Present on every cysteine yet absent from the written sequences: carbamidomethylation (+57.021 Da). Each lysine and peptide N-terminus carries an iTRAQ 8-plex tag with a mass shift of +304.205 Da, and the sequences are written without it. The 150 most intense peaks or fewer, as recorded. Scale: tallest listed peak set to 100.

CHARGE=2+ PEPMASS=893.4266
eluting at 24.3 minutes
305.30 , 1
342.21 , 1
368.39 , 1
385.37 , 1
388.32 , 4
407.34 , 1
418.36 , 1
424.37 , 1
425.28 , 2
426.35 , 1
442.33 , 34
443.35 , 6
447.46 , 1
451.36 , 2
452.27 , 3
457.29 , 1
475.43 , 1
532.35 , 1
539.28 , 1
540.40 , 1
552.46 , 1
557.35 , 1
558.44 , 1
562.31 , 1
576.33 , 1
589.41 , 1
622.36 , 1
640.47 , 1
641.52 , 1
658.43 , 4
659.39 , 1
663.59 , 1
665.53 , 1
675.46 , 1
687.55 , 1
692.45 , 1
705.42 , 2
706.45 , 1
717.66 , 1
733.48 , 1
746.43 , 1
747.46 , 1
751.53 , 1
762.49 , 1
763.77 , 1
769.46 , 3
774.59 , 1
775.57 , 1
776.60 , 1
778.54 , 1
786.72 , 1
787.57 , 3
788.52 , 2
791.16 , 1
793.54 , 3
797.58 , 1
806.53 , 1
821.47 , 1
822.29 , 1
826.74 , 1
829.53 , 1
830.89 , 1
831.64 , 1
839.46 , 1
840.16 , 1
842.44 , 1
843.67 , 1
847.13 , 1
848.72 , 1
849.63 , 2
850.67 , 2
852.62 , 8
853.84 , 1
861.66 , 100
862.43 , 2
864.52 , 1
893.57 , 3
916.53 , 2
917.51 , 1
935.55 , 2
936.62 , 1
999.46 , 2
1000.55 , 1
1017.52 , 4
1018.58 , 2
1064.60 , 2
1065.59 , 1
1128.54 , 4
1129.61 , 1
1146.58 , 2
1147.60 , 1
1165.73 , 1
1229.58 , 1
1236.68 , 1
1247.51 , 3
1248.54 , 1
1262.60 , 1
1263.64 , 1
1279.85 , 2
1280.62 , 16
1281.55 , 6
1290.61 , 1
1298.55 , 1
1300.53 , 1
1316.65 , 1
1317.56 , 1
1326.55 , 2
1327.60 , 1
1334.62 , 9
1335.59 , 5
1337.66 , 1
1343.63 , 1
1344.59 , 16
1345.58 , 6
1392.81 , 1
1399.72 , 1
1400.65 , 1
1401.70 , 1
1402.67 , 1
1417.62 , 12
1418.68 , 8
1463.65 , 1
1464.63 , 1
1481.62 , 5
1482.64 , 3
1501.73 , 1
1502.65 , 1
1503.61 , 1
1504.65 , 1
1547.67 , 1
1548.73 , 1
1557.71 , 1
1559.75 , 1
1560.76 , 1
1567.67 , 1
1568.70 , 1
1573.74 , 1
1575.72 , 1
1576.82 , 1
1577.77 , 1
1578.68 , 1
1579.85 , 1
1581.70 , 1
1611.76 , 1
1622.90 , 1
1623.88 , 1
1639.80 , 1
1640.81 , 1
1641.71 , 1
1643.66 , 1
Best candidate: M[+15.9949]STETEETDGPLR
Posterior probability: 0.99
Formula: C65[13C]7H120N19[15N]O30S | Precursor mass error: -1.0 ppm | From protein: Ubiquitin carboxyl-terminal hydrolase 15 (Usp15, Q9R085) | Location: 591-603 | Order not shown by the fragments: T5-E6, T8-D9, G10-R13
Peak annotations:
442.33  y4
658.43  y6
787.57  y7
1017.52  y9
1146.58  y10
1247.51  y11
1334.62  y12
452.27  b1
999.46  b6
1344.59  b9
425.28  y4-NH3
852.62  b5-H2O
1481.62  b11-NH3
426.35  y4-NH3+i
443.35  y4+i
659.39  y6+i
788.52  y7+i
1000.55  b6+i
1018.58  y9+i
1147.60  y10+i
1248.54  y11+i
1335.59  y12+i
1345.58  b9+i
1482.64  b11-NH3+i

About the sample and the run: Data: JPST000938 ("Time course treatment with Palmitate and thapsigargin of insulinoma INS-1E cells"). The sample under study is from Rattus rattus. The protease here was trypsin. These are CID spectra acquired on LTQ Orbitrap Velos. Low-resolution MS/MS; allow 0.5 m/z on fragment masses.